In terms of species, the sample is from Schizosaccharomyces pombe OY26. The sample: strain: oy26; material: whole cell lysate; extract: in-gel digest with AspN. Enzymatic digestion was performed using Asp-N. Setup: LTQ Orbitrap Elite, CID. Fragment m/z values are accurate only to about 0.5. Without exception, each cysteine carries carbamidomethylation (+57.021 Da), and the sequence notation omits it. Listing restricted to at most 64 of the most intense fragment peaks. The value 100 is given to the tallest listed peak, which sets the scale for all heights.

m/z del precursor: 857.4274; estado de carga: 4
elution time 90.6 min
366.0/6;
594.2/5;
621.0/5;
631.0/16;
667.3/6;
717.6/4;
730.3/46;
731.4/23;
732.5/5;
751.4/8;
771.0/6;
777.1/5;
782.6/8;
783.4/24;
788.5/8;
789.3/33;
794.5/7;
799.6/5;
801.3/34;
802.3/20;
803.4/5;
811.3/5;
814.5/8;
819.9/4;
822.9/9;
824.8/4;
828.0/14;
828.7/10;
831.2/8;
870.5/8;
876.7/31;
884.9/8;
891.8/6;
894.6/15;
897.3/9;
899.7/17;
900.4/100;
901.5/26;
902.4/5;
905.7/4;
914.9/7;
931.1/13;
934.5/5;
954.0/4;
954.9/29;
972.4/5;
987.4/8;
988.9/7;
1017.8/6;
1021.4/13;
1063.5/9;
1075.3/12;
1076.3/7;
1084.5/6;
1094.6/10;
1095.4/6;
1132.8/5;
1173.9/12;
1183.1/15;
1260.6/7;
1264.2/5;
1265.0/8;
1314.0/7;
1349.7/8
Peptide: DFKFEPPTGAGLPSKGYDPGSNTYVAPSSVNVK - 90%
Modifications: none
Formula: C155H232N38O50
Calculated monoisotopic mass: 3425.6780 Da
Matched intensity: 47%
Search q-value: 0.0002
Organism: Schizosaccharomyces pombe
Order not shown by the fragments: D1-E5, P6-Y17, P19-T23, P27-K33
Interpreted peaks:
b(5) 667.3
y(7) 730.3
y(7) iso1 731.4
y(8)-H2O 783.4
y(8) 801.3
y(8) iso1 802.3
b(17)++ 897.3
y(17)++ or b(26)+++ 899.7
y(9) 900.4
y(9) iso1 901.5
b(18)++ 954.9
y(10) 1063.5
b(21)++ or y(21)-H2O++ 1075.3
b(23)-H2O++ or b(23)-NH3++ 1173.9
b(24)++ 1264.2